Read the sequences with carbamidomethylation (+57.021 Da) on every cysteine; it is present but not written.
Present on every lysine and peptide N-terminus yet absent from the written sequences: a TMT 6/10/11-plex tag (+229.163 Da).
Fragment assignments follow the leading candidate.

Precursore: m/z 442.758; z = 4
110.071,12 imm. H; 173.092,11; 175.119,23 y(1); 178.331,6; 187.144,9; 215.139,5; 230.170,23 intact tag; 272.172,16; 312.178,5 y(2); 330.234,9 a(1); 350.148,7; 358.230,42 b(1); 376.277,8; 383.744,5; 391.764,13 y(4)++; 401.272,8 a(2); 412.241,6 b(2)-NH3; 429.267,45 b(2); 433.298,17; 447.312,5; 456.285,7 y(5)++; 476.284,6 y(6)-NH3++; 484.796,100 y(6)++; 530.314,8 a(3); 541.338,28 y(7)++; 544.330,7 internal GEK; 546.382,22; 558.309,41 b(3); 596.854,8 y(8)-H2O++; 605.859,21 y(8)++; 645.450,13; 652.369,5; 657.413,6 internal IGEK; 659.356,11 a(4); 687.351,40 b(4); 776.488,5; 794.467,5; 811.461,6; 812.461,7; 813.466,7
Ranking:
1) QAEEIGEKLHR [0.99]
Molecular formula: C71[13C]8H132N20[15N]2O23 | Calculated mass: 1767.0045 Da | Share of listed intensity explained: 75% | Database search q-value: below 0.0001 | Source protein: Plectin (PLEC, Q15149) | Protein positions: 2546-2556 | Neutral mass: 1767.003 Da | Residues whose order the peaks leave open: K8-L9

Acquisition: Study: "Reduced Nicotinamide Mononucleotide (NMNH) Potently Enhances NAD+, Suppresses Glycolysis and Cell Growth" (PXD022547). The sample analysed here came from Homo sapiens. The sample: material: cultured cells. Enzyme: trypsin. Acquisition details: instrument Orbitrap Fusion Lumos, fragmentation HCD.